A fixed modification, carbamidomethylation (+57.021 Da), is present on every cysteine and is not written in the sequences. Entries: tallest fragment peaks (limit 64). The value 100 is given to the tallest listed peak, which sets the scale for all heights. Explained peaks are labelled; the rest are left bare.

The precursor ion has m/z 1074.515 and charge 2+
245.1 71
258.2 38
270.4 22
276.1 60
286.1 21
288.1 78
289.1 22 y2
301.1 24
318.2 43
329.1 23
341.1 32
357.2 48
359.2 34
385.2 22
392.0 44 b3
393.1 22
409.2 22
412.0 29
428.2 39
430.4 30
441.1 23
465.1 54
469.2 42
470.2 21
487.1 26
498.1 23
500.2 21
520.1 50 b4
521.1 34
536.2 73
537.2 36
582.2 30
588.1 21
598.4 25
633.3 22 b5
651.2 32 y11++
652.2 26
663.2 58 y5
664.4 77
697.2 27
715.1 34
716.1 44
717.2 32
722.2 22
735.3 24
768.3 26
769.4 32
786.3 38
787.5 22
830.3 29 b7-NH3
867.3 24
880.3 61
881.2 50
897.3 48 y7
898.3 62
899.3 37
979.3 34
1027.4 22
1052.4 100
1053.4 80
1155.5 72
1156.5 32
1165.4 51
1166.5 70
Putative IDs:
  DEFQITIFGAEPHPNYNR | probable, 90%
Modifications: none
Chemical formula: C97H138N26O30
Calculated mass: 2147.0072 Da

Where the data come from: The origin of the sample is Bacillus subtilis subsp. subtilis NCIB 3610 = ATCC 6051 = DSM 10. Sample details: strain: NCIB 3610; material: pellicle biofilm cells; time: 32 h. Digestion of the proteins employed trypsin. MS/MS fragmentation: HCD. Fragments were measured at unit resolution, so match them within 0.5 m/z.